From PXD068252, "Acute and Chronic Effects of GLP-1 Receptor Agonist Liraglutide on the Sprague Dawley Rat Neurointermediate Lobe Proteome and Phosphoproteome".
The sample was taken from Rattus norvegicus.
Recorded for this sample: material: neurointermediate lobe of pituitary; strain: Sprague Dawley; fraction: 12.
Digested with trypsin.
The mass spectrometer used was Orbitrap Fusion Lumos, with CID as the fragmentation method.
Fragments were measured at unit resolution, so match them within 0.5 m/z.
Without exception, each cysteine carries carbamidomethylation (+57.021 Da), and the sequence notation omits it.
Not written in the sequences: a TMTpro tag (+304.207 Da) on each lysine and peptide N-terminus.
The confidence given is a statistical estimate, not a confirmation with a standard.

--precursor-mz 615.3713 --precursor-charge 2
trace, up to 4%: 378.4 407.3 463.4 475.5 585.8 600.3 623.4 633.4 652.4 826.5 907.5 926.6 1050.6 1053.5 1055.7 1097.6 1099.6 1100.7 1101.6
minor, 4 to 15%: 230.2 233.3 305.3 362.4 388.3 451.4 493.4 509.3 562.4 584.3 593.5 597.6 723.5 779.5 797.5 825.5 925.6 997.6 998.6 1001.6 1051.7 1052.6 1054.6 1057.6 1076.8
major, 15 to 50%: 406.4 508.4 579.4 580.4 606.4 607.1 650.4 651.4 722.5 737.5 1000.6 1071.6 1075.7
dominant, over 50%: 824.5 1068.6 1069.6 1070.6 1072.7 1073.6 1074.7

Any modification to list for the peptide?
Nope.

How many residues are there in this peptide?
7 residues in total.

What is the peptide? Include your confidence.
1. TSSAAGK [confident]

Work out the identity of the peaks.
y1 (451.4) | y2 (508.4) | y3 (579.4) | y4 (650.4) | y5 (737.5) | y6 (824.5) | b1 (406.4) | b2 (493.4) | b3 (580.4) | b4 (651.4) | b5 (722.5) | b6 (779.5) | b2-H2O (475.5) | a1 (378.4) | a4 (623.4) | prec-H2O++ (606.4) | b1 M+1 (407.3) | y2 M+1 (509.3) | b4 M+1 (652.4) | b5 M+1 (723.5) | y6 M+1 (825.5)